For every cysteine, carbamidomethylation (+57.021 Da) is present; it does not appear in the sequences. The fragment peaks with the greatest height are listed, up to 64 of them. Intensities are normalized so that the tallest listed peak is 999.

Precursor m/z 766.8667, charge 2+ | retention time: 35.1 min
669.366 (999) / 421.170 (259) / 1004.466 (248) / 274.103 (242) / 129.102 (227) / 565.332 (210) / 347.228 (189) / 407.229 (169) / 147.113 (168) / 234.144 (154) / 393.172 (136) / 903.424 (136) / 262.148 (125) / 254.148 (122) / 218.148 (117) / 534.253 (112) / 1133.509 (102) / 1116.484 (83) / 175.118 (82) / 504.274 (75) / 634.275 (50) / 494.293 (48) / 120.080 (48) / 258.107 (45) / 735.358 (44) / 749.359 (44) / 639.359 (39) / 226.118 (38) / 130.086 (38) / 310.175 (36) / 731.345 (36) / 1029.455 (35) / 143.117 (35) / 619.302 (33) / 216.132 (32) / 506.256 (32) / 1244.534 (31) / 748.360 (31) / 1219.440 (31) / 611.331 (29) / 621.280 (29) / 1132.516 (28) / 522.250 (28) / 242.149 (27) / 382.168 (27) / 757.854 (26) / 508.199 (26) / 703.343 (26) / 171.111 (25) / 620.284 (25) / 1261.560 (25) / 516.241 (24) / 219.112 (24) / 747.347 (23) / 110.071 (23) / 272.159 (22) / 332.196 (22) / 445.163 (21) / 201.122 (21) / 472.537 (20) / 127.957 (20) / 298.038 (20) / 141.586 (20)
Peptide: ASLQETHFDSAQAK (confidence 0.90)
Share of listed intensity explained: 42%
Backbone bonds with an ion: 10 of 13
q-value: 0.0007
Source protein: UBX domain-containing protein 7 (Ubxn7, Q6P5G6)
Position in protein: 274-287
Order taken from the database: S2-L3, H7-F8, A11-Q12
Peak assignments: {"147.113": "y1", "218.148": "y2", "504.274": "y5", "619.302": "y6", "903.424": "y8", "1004.466": "y9", "1133.509": "y10", "1261.560": "y11", "731.345": "y13++", "272.159": "b3", "1029.455": "b9", "1116.484": "b10", "129.102": "y1-H2O", "130.086": "y1-NH3", "201.122": "y2-NH3", "748.360": "y7-H2O", "1244.534": "y11-NH3", "254.148": "b3-H2O", "749.359": "b7-H2O", "757.854": "precursor-H2O++", "274.103": "DSA internal", "421.170": "FDSA internal", "110.071": "Imm-H", "120.080": "Imm-F"}

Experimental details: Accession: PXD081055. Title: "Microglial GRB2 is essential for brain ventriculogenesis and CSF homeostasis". The sample originates from Mus musculus. Recorded for this sample: material: whole brain; genotype: microglia-specific Grb2 knockout (Cx3cr1-Cre Grb2 fl/fl); health: hydrocephalus. Enzyme used for proteolysis: trypsin. Fragmentation by HCD; spectra measured on Q Exactive Plus.